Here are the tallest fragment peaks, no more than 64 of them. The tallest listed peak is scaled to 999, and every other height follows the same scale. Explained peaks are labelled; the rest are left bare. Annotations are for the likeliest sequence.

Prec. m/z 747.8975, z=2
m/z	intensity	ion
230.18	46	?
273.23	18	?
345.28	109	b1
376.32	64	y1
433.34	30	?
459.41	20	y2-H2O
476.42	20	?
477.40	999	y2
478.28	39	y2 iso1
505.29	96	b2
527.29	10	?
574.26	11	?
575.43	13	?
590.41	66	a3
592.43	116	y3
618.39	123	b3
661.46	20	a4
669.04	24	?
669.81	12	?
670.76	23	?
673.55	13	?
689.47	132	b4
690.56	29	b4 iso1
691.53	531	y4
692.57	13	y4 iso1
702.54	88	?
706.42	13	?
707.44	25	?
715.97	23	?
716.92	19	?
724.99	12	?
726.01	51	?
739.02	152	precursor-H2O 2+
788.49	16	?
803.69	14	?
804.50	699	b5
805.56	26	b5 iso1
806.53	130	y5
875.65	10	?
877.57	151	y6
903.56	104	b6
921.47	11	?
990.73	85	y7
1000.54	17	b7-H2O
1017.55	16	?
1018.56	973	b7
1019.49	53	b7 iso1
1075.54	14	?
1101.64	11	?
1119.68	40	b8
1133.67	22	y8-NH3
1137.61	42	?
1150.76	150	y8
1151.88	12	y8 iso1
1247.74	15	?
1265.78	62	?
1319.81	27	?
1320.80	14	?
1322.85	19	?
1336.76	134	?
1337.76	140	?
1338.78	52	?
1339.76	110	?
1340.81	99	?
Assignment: [TMT6plex]-DC[Carbamidomethyl]LADVDTK[TMT6plex] [high, 99%]
Modifications: a TMT 6/10/11-plex tag on the N-terminus, carbamidomethylation on C2 and a TMT 6/10/11-plex tag on K9
Calculated mass: 1493.7801 Da
Error: +0.2 ppm
Intensity explained: 80%
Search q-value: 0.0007
Precursor neutral mass: 1493.780 Da

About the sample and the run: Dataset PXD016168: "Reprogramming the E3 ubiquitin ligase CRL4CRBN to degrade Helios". Sample origin: Homo sapiens. Conditions of this sample: run type: fraction series; strain: Jurkat; material: cells; health: T-cell acute lymphoblastic leukemia cell line; time: 4 hours; tmt channels: vehicle (DMSO) x3, ALV1 1 µM, ALV2 1 µM; fraction: 18. The enzyme used for digestion was trypsin. The measurements used Orbitrap Fusion Lumos as the mass spectrometer and CID for fragmentation. MS2 resolution: low (0.5 m/z tolerance).